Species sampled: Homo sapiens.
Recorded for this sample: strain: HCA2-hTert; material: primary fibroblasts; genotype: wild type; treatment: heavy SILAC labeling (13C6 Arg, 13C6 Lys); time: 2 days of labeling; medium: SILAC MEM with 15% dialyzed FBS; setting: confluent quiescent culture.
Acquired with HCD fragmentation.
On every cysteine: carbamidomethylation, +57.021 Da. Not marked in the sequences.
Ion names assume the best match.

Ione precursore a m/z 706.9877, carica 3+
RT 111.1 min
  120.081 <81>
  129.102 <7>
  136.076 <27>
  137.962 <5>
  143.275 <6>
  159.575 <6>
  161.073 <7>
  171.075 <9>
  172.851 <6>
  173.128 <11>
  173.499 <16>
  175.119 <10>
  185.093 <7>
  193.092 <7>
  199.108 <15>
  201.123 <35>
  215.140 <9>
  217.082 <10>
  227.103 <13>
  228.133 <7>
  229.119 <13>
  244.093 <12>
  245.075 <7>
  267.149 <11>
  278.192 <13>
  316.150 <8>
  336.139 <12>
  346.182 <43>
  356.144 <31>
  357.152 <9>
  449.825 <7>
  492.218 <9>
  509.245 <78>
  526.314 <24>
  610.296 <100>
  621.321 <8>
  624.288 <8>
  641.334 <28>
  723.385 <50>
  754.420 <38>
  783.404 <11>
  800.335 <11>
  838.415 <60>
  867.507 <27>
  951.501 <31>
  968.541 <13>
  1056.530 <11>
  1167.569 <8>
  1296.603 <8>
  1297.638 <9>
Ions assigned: immonium F (120.081) | immonium Y (136.076) | a2 (161.073) | y1 (175.119) | internal-PE-CO (199.108) | internal-LD-CO (201.123) | internal-LT (215.140) | internal-ES (217.082) | internal-PE (227.103) | internal-LD (229.119) | b3 (336.139) | y3 (346.182) | internal-PEE (356.144) | y4-NH3 (492.218) | y4 (509.245) | y5 (610.296) | y6 (723.385) | y7 (838.415) | y8 (951.501) | y10 (1167.569) | y11 (1296.603)
Hits:
1) GMFFNPEESELDLTYGNR | 0.99
Monoisotopic mass: 2117.9364 Da | Source protein: Glucose-6-phosphate 1-dehydrogenase (G6PD, P11413) | Protein positions: 410-427 | Taxon: Homo sapiens